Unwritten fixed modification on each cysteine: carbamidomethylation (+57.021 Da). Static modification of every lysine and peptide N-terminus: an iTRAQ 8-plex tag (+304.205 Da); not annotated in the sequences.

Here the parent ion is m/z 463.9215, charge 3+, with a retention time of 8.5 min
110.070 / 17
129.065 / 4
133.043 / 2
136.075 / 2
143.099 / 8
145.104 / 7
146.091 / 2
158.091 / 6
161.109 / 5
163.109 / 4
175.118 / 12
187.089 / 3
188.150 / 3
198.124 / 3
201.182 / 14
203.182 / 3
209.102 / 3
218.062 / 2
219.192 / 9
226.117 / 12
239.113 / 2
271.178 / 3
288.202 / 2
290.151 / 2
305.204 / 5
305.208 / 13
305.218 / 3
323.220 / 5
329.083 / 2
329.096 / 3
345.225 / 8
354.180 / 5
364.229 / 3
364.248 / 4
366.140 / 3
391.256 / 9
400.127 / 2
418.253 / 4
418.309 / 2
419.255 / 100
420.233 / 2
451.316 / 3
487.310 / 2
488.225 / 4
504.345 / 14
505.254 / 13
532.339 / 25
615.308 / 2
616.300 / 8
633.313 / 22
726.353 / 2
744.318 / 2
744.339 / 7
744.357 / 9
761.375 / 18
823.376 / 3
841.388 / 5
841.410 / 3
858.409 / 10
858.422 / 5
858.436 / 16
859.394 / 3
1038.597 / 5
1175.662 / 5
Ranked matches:
#1 NLPQQCGLR (near certain, 99%)
Chemical formula: C51[13C]7H100N19[15N]O17S
Theoretical neutral mass: 1388.7501 Da
Precursor mass error: -5.4 ppm
Cleavages seen: 8 of 8
Neutral mass: 1388.743 Da
Peak labels:
imm C(cam): 133.04
y1-NH3+: 158.09
y1+: 175.12
int(PQ-CO): 198.12
int(PQ): 226.12
y2-NH3+: 271.18
y2+: 288.20
y3+: 345.23
a1+: 391.26
b1+: 419.26
y4-NH3+: 488.23
a2+: 504.35
y4+: 505.25
b2+: 532.34
y5+: 633.31
y6-NH3+: 744.34
y6+: 761.38
y7-NH3+: 841.39
y7+: 858.42

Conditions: Sample origin: Arachis hypogaea. Sample conditions: run type: fraction series; material: shell; extract: high-pH reversed-phase peptide fraction; itraq channels: mixed treatment conditions. Digestion enzyme: trypsin. The measurements were made on TripleTOF 5600.